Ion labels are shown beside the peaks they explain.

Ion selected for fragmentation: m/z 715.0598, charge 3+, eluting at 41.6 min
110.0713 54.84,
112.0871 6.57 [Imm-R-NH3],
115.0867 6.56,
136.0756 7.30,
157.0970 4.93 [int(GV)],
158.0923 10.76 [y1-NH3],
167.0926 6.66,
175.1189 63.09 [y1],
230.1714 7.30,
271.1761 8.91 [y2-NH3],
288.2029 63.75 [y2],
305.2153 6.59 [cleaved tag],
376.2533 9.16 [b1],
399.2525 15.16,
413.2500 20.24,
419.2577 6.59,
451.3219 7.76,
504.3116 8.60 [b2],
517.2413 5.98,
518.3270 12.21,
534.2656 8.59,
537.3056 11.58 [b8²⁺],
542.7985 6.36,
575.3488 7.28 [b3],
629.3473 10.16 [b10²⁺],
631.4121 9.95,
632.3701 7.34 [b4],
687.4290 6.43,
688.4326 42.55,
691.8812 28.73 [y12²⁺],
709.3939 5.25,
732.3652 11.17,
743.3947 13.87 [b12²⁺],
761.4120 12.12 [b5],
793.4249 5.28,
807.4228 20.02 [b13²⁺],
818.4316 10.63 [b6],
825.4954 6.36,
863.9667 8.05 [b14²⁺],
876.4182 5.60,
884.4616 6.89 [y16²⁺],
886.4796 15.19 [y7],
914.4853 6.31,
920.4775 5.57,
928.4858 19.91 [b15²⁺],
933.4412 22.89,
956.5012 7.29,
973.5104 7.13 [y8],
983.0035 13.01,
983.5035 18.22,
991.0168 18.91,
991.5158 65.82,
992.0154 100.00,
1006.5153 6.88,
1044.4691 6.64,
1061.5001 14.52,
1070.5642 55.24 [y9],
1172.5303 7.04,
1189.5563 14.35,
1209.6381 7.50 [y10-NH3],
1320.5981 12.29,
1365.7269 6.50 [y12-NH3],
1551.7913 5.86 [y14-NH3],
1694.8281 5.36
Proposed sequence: [TMTpro]-AQAGEGVRPSPMQLELR - 0.99
Mods: a TMTpro tag on the N-terminus
Precursor mass error: +1.7 ppm
Cleavages seen: 14 of 16
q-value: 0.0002
Observed mass: 2142.158 Da
Residues the ladder does not order: V7-R8, P11-M12

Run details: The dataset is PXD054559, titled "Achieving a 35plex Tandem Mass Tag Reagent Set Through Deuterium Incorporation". The biological material was derived from Homo sapiens. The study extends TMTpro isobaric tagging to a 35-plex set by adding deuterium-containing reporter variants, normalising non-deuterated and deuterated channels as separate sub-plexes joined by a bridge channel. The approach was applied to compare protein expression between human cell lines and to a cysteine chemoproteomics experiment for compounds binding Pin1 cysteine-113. Experimental condition: material: cells. The sample was digested using trypsin. Ion dissociation was performed by HCD.